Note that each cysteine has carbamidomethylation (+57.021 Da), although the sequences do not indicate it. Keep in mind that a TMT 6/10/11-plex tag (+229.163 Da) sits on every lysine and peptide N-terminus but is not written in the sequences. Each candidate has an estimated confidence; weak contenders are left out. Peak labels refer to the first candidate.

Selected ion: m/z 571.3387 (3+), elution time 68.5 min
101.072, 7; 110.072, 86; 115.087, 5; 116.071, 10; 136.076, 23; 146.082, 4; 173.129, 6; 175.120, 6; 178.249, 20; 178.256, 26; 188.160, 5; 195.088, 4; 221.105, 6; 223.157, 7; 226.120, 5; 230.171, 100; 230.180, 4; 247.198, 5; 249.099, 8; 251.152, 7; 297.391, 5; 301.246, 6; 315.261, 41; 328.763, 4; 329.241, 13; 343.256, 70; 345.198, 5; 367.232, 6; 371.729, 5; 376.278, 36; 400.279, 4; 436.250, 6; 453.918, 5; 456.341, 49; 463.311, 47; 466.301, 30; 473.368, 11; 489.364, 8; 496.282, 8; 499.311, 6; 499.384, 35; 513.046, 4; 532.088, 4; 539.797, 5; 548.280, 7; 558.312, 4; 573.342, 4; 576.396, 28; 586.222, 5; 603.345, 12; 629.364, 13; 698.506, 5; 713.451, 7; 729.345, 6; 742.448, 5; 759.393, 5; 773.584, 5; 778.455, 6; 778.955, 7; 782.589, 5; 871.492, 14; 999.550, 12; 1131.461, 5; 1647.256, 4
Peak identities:
| m/z | ion |
|---|---|
| 376.278 | y(1) +K |
| 463.311 | y(2) +S |
| 576.396 | y(3) +I |
| 713.451 | y(4) +H |
| 329.241 | b(1) +V |
| 466.301 | b(2) +H |
| 629.364 | b(3) +Y |
| 742.448 | b(4) +L |
| 371.729 | b(4)^2 |
| 871.492 | b(5) +E |
| 436.250 | b(5)^2 |
| 999.550 | b(6) +Q |
| 223.157 | y(2)-H2O^2 |
| 301.246 | a(1) |
| 101.072 | immonium Q |
| 110.072 | immonium H |
| 136.076 | immonium Y |
| 230.171 | whole tag |
Candidate: VHYLEQHISK (confidence 0.99)
PTMs: only the fixed ones; Molecular formula: C73[13C]8H128N18[15N]2O20; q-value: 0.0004; Source protein: Restriction modification system DNA specificity domain protein (Dhaf_3953, B8FSH8); Precursor neutral mass: 1710.994 Da

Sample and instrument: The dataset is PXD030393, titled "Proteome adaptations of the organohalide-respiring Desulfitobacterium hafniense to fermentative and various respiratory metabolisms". The biological source of the sample is Desulfitobacterium hafniense DCB-2. Sample conditions: strain: DCB-2; material: cells; extract: OFF-Gel peptide fraction; fraction: 09. Protein cleavage by trypsin. Setup: Orbitrap Fusion Lumos, HCD.